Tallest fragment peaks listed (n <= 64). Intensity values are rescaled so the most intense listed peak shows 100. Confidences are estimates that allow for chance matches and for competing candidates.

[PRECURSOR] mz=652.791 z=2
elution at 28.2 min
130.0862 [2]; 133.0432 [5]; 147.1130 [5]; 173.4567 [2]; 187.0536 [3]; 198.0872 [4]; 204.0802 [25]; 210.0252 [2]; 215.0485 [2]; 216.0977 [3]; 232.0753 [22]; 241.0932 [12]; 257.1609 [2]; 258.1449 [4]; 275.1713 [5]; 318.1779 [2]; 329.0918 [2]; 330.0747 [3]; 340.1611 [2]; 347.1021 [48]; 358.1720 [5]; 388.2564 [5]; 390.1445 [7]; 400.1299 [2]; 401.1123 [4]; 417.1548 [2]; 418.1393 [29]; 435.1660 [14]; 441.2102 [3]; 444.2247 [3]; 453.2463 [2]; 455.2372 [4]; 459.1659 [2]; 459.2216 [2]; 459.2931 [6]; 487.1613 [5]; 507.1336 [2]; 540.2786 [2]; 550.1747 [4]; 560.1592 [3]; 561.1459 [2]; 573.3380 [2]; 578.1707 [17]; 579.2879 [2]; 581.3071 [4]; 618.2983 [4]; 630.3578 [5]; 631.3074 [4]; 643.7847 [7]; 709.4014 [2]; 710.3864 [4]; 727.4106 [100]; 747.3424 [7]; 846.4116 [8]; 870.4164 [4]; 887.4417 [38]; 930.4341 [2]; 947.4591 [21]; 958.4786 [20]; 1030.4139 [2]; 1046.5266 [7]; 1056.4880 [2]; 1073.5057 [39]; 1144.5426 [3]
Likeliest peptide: C[Carbamidomethyl]ADAC[Carbamidomethyl]PGNALQK, 99%
Modified residues: carbamidomethylation on C1 and carbamidomethylation on C5; Calculated mass: 1303.5649 Da; Explained intensity: 76%; Bonds covered: 11 of 11; Precursor neutral mass: 1303.567 Da; Residues the ladder does not order: none
Ions assigned: y(1) +K = 147.1130, y(2) +Q = 275.1713, y(3) +L = 388.2564, y(4) +A = 459.2931, y(5) +N = 573.3380, y(6) +G = 630.3578, y(7) +P = 727.4106, y(8) +C[Carbamidomethyl] = 887.4417, y(8)^2 = 444.2247, y(9) +A = 958.4786, y(10) +D = 1073.5057, y(11) +A = 1144.5426, b(2) +C[Carbamidomethyl]A = 232.0753, b(3) +D = 347.1021, b(4) +A = 418.1393, b(5) +C[Carbamidomethyl] = 578.1707, b(10) = 1030.4139, y(1)-NH3 = 130.0862, y(2)-H2O = 257.1609, y(2)-NH3 = 258.1449, y(7)-NH3 = 710.3864, y(8)-NH3 = 870.4164, y(10)-NH3 = 1056.4880, b(3)-H2O = 329.0918, b(4)-H2O = 400.1299, b(5)-H2O = 560.1592, a(1) = 133.0432, a(2) = 204.0802, a(4) = 390.1445, a(5) = 550.1747, parent-H2O^2 = 643.7847, internal-PGNA = 340.1611, internal-PGNAL = 453.2463, internal-PGNALQ = 581.3071

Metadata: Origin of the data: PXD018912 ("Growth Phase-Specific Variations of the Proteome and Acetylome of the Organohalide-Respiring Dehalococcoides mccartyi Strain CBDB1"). The sample was sourced from Dehalococcoides mccartyi CBDB1. Sample conditions: strain: CBDB1; material: cells; medium: carbonate-buffered synthetic medium with acetate, hydrogen and 1,2,3-trichlorobenzene. Digestion protease: trypsin.